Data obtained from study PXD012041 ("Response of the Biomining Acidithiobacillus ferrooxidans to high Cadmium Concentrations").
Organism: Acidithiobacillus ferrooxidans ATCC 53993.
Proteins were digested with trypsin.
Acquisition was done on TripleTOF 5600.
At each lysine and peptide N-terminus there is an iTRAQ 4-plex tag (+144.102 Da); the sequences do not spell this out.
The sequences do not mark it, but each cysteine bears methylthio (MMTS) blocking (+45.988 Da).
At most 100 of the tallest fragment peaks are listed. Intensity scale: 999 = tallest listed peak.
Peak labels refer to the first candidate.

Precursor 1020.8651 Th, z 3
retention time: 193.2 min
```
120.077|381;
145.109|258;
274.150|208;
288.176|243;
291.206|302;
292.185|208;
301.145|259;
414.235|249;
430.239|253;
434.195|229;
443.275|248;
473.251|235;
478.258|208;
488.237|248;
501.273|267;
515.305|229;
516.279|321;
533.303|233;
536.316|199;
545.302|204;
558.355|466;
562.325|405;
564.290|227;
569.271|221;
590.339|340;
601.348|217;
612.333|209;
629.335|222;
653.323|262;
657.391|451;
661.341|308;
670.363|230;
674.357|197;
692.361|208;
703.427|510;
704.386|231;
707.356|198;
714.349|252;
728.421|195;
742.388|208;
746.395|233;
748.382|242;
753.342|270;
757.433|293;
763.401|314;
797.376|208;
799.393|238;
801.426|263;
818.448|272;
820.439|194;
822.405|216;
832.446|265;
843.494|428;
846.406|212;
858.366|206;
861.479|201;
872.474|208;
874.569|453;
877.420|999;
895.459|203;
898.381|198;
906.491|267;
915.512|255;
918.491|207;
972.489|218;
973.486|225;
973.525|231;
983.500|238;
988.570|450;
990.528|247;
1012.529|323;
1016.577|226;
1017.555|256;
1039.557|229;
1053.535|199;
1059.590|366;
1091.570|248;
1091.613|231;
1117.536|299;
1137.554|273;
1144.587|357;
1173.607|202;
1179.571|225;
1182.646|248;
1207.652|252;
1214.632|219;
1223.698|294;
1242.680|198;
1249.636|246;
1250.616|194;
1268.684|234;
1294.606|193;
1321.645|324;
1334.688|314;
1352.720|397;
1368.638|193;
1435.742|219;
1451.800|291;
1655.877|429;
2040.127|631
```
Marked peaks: [(703.427, "y5"), (818.448, "y6"), (988.570, "y8"), (1059.590, "y9"), (877.420, "b7"), (1137.554, "b9"), (1250.616, "b10"), (1321.645, "b11"), (515.305, "y3-18"), (801.426, "y6-17"), (1173.607, "y10-17"), (145.109, "cleaved tag")]
Rank 1: FPDSTANPYLAFSAMLMAGLDGIQNK, probable
Modified residues: only the fixed ones | Formula: C132[13C]6H214N32[15N]2O40S2 | Calculated monoisotopic mass: 3059.5340 Da | Error: +12.9 ppm | Share of listed intensity explained: 16% | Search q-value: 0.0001 | Source protein: Glutamine synthetase (glnA, P07804) | Order taken from the database: F1-N7, P8-Y9, F12-M17, G19-L20, G22-K26